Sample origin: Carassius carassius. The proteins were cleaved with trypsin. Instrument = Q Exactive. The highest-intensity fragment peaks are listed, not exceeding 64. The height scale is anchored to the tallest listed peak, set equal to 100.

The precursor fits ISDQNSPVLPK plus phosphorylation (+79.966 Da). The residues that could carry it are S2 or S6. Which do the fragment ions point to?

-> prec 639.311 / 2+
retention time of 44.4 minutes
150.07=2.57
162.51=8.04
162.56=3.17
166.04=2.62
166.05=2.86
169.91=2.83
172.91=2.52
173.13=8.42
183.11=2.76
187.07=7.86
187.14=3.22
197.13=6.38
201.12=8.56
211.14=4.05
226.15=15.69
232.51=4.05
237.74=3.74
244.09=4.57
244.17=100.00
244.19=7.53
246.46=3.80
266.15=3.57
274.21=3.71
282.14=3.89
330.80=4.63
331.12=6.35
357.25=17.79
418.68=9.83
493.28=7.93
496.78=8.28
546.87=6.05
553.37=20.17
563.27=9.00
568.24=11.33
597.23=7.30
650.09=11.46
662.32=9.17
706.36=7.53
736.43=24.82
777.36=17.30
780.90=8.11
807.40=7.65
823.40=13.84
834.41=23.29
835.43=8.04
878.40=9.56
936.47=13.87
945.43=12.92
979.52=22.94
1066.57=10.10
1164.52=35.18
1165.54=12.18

The answer is S6, corresponding to ISDQNS[Phospho]PVLPK. ion(s): b2 at 201.12 and y7 at 834.41 | fits: S6 | does not fit: S2.

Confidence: very high, 99%
Fragment matches: 244.17 (y2) | 357.25 (y3) | 553.37 (y5) | 834.41 (y7) | 1164.52 (y10) | 201.12 (b2) | 226.15 (y2-H2O) | 736.43 (y7-H3PO4) | 945.43 (y8-NH3) | 979.52 (y9-H3PO4) | 183.11 (b2-H2O) | 823.40 (b8-H3PO4) | 936.47 (b9-H3PO4) | 173.13 (a2) | 197.13 (internal-PV) | 211.14 (internal-LP) | 244.09 (internal-DQ)